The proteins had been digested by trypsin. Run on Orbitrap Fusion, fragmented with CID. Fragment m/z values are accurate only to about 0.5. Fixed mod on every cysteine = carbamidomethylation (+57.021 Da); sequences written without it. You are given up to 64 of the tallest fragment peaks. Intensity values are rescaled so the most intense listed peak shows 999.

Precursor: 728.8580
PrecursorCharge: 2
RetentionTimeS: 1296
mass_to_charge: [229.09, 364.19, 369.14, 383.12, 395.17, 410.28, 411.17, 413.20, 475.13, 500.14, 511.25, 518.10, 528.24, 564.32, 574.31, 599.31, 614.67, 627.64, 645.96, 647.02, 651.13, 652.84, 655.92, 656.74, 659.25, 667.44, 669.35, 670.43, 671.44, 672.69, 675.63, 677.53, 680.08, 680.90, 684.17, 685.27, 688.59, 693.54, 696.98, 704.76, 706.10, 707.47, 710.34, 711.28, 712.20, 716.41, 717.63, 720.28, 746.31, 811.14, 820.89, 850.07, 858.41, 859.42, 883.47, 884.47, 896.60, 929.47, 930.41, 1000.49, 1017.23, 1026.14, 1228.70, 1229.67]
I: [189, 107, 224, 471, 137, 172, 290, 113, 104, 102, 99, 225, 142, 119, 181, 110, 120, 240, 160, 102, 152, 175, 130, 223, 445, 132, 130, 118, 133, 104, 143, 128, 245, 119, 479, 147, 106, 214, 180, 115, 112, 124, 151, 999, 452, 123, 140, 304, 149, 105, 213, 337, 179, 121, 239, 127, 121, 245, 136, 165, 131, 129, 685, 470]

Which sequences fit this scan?
GVNWAAFHPTM(+15.99)PL
Conf.: 0.99

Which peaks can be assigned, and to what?
229.09 [y2]; 574.31 [y5]; 711.28 [y6]; 858.41 [y7]; 929.47 [y8]; 1000.49 [y9]; 528.24 [b5]; 599.31 [b6]; 746.31 [b7]; 883.47 [b8]; 1228.70 [b11]; 511.25 [b5-NH3]; 720.28 [p-H2O++]; 712.20 [y6 isotope]; 859.42 [y7 isotope]; 884.47 [b8 isotope]; 930.41 [y8 isotope]; 1229.67 [b11 isotope]

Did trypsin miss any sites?
Count: 0.

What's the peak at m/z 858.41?
m/z 858.41 = y7; the last 7 residues (FHPTMPL), charge 1+.